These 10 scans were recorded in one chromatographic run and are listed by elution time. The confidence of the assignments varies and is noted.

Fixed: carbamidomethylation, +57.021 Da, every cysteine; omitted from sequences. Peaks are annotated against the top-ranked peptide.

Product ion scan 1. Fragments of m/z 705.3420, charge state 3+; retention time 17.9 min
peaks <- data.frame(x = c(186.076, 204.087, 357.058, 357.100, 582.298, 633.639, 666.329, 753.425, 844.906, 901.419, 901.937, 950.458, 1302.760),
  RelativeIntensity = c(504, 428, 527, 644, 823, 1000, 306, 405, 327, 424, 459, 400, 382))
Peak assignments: none
Suggested sequence: unknown

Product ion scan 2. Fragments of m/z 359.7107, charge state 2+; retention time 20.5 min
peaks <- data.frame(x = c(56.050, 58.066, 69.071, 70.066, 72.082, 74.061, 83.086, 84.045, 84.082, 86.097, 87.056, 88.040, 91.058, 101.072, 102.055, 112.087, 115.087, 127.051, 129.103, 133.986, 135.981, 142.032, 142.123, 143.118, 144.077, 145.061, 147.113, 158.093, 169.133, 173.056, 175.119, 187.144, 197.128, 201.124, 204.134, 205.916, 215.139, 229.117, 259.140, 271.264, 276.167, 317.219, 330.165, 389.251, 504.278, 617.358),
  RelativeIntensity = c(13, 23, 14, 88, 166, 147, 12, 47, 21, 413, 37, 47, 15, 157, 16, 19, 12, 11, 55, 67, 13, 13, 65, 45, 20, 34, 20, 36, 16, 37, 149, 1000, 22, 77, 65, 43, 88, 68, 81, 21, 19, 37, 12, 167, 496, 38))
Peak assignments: none
Suggested sequence: unassigned

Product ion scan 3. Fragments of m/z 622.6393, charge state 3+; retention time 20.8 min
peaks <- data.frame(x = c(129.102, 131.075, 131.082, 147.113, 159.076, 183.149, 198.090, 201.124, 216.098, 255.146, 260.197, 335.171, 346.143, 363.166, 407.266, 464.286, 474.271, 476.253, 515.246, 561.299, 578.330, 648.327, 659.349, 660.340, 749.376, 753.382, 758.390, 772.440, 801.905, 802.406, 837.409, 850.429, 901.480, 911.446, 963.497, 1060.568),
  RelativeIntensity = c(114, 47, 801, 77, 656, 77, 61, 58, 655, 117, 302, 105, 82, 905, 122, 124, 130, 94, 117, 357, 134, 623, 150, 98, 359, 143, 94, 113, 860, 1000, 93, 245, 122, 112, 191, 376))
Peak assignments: none
Suggested sequence: none found

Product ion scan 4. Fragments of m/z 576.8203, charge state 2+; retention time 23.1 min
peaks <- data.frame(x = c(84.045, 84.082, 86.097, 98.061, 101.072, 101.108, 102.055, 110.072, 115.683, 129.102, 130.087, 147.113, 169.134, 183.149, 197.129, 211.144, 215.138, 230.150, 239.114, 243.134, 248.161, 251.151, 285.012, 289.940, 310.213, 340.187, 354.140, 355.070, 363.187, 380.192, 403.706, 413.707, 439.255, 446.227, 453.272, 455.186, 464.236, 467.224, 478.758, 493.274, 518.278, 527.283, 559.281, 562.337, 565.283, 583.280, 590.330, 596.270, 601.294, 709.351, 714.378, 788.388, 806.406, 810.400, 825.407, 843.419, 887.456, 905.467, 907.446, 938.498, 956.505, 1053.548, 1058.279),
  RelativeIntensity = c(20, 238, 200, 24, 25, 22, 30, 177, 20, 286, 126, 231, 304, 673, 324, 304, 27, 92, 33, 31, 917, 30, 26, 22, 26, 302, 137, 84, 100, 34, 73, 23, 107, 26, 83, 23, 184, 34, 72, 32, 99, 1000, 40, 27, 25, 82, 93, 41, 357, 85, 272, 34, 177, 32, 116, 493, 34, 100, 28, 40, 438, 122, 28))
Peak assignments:
147.113: y1
248.161: y2
363.187: y3
464.236: y4
601.294: y5
714.378: y6
843.419: y7
956.505: y8
478.758: y8²⁺
1053.548: y9
527.283: y9²⁺
197.129: b2
310.213: b3
439.255: b4
905.467: b8
129.102: y1-H2O
130.087: y1-NH3
230.150: y2-H2O
446.227: y4-H2O
583.280: y5-H2O
825.407: y7-H2O
938.498: y8-H2O
518.278: y9-H2O²⁺
887.456: b8-H2O
169.134: a2
183.149: internal-PL-CO
211.144: internal-PL
215.138: internal-LE-CO
239.114: internal-HT
243.134: internal-LE
251.151: internal-IH
340.187: internal-PLE
354.140: internal-HTD
380.192: internal-EIH
453.272: internal-PLEI
455.186: internal-HTDT
467.224: internal-IHTD
493.274: internal-LEIH
590.330: internal-PLEIH
84.045: imm(E-H2O)
84.082: imm(K-NH3)
86.097: imm(L/I)
101.108: imm(K)
102.055: imm(E)
110.072: imm(H)
Suggested sequence: VPLEIHTDTK (firm, 99%)
PTMs: none
Matched intensity: 91%
Bond coverage: 9 of 9
Protein's organism: Mus musculus
Order not fixed by the main ion series: none

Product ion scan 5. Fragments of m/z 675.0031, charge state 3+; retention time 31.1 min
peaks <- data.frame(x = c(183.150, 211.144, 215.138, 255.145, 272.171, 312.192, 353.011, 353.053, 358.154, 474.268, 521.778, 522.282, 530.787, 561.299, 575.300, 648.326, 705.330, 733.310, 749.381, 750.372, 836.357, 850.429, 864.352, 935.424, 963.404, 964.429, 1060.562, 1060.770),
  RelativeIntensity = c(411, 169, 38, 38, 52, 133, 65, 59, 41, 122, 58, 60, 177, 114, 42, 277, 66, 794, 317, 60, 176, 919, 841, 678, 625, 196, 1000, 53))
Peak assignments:
272.171: y2
474.268: y4
561.299: y5
648.326: y6
749.381: y7
850.429: y8
1060.562: y10
530.787: y10²⁺
733.310: b7
864.352: b8
963.404: b9
255.145: y2-NH3
521.778: y10-H2O²⁺
522.282: y10-NH3²⁺
358.154: b7-H2O²⁺
836.357: a8
935.424: a9
183.150: internal-PI-CO
211.144: internal-PI
215.138: internal-IT
312.192: internal-PIT
Suggested sequence: DRSASSEMVPITTSSTTPR (firm, 99%)
PTMs: none
Matched intensity: 93%
Bond coverage: 9 of 18
Protein's organism: Mus musculus
Order not fixed by the main ion series: D1-E7, P10-I11, P18-R19

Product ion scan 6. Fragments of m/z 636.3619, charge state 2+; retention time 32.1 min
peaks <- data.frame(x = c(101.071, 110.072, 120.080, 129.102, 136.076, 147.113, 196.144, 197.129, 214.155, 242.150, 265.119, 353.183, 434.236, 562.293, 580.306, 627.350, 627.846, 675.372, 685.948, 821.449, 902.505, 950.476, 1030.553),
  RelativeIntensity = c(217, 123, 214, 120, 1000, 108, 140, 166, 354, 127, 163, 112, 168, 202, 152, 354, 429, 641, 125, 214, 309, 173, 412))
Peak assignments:
434.236: y4
562.293: y5
675.372: y6
902.505: y8
1030.553: y9
242.150: b2
353.183: b3-NH3
580.306: b5-NH3
821.449: b7-NH3
101.071: a1
214.155: a2
627.350: parent-H2O²⁺
627.846: parent-NH3²⁺
Suggested sequence: QLQNIIQATSR (good, 95%)
PTMs: none
Matched intensity: 61%
Bond coverage: 5 of 10
Protein's organism: Mus musculus
Order not fixed by the main ion series: Q1-L2, N4-I5, A8-R11

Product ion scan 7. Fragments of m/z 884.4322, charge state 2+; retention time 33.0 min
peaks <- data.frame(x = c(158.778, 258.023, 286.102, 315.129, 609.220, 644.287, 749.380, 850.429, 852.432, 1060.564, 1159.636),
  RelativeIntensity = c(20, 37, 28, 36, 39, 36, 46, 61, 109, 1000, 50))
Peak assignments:
749.380: y7
850.429: y8
1060.564: y10
1159.636: y11
609.220: b6
315.129: b4-H2O
644.287: b7-CH4SO
852.432: parent-CH4SO²⁺
Suggested sequence: SASSEM[Oxidation]VPITTSSTTPR (good, 90%)
PTMs: oxidation on M6
Matched intensity: 94%
Bond coverage: 4 of 16
Protein's organism: Mus musculus
Order not fixed by the main ion series: S1-M6, P8-I9, T11-R17

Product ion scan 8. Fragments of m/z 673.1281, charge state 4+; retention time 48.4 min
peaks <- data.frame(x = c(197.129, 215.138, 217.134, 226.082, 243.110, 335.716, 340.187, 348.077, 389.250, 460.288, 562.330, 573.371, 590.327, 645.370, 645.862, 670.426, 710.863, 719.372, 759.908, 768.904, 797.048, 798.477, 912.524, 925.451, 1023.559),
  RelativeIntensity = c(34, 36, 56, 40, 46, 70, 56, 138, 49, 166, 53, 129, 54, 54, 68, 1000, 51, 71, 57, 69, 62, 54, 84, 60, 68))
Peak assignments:
389.250: y3
460.288: y4
573.371: y5
670.426: y6
335.716: y6²⁺
798.477: y7
912.524: y8
197.129: b2
768.904: b14²⁺
1023.559: y9-NH3
759.908: b14-H2O²⁺
215.138: internal-TL
243.110: internal-QN
340.187: internal-PLE
590.327: internal-PLEIH
Suggested sequence: VPLEIHTDTKGTPFIQNQPIATLR (good, 90%)
PTMs: none
Matched intensity: 75%
Bond coverage: 8 of 23
Protein's organism: Mus musculus
Order not fixed by the main ion series: V1-P2, L3-F14, I15-Q16, T22-R24

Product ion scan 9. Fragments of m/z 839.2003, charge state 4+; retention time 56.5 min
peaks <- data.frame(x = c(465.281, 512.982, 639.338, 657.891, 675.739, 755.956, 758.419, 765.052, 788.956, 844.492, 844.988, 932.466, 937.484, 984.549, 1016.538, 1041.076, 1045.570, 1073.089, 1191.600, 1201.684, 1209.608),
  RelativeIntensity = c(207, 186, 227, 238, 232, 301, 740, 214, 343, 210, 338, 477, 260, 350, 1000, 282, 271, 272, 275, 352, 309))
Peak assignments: none
Suggested sequence: not identified

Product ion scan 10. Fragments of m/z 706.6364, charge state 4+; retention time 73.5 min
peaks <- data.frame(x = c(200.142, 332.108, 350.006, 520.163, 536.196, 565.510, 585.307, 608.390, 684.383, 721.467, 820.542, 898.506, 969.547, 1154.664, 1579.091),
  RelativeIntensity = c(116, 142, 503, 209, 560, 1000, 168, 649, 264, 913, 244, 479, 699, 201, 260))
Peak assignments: none
Suggested sequence: none found

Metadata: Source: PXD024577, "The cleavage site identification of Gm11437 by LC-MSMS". The sample was prepared from Mus musculus. The study aims to find the cleavage site that produces Famsin, the N-terminal cleavage product of the single-transmembrane protein Gm11437. The N-terminal product was purified from the culture medium of Sf9 insect cells infected with Gm11437-FLAG-His. The protein gel band was digested with different protease combinations and analysed by LC-MS/MS to map its sequence. Sample conditions: strain: Sf9 cells; material: purified protein from culture medium (gel band); genotype: expression of mouse Gm11437-FLAG-His; extract: in-gel digestion. The proteins underwent trypsin digestion. Data acquired on Q Exactive.